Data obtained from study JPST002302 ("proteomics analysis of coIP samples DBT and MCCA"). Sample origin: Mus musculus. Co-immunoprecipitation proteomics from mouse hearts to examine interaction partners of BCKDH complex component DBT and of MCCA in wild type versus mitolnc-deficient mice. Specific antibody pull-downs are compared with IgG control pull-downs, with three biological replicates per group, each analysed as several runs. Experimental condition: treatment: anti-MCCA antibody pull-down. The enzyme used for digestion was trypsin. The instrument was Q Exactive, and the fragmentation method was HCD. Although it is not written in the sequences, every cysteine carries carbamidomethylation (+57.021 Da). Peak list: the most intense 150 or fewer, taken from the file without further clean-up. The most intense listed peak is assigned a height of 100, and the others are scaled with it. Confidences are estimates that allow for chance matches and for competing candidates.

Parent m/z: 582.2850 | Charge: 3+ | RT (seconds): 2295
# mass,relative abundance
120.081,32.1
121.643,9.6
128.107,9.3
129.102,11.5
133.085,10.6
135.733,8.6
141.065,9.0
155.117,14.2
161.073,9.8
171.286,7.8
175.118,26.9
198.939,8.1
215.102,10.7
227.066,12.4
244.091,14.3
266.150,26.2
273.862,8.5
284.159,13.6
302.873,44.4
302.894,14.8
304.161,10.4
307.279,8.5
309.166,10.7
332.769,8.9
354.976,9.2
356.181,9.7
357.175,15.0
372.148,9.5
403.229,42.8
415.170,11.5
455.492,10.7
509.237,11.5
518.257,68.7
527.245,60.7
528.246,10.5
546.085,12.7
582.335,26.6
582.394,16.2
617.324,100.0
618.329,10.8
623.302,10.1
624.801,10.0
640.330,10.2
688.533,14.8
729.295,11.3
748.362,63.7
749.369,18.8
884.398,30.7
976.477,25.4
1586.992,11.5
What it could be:
1) [Acetyl]-LQNEIEDLMVDVER (85%)
Theoretical neutral mass: 1743.8349 Da
Cleavages seen: 11 of 13
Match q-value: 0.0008
Residues whose order the peaks leave open: L1-Q2, N3-E4
Labelled peaks: a1 128.107; y1 175.118; int VD 215.102; int NE 244.091; b2-H2O 266.150; b2 284.159; y2 304.161; y5^2+ 309.166; int NEI 357.175; int QNE 372.148; y3 403.229; b4-H2O 509.237; y4 518.257; b4 527.245; b4 M+1 528.246; y5 617.324; y5 M+1 618.329; b5-NH3 623.302; b5 640.330; y6 748.362; y6 M+1 749.369; b7 884.398; y8 976.477